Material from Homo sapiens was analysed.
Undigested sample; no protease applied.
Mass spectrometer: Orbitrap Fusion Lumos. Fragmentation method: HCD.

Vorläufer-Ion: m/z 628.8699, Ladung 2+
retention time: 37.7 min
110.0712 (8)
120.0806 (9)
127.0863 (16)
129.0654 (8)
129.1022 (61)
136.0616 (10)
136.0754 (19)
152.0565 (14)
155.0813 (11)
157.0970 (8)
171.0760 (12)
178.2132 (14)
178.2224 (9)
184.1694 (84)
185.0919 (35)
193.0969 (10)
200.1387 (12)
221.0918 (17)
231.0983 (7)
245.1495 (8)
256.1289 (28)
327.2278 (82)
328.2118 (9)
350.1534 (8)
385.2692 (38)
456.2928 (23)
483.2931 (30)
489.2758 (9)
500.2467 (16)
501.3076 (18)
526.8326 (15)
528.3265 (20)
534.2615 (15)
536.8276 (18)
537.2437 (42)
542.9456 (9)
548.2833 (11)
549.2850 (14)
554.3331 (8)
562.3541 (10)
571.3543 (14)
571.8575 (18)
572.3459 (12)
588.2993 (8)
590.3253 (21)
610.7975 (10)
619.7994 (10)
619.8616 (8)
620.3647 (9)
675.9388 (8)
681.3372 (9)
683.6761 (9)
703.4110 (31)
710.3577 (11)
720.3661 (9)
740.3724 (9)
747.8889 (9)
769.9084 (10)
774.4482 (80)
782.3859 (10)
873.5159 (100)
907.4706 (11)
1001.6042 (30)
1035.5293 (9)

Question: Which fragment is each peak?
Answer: 489.2758 -> y4, 590.3253 -> y5, 703.4110 -> y6, 774.4482 -> y7, 873.5159 -> y8, 1001.6042 -> y9, 501.3076 -> y9++, 536.8276 -> y10++, 572.3459 -> y11++, 185.0919 -> b2, 256.1289 -> b3, 483.2931 -> b5, 554.3331 -> b6, 526.8326 -> b10++, 562.3541 -> b11++, 157.0970 -> a2, 619.8616 -> parent-H2O++, 620.3647 -> parent-H2O++ M+1

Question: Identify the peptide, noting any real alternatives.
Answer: (ac)-AAAKVALTKRAD, probability 99%

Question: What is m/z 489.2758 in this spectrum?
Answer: m/z 489.2758 = y4; the last 4 residues (KRAD), charge 1+.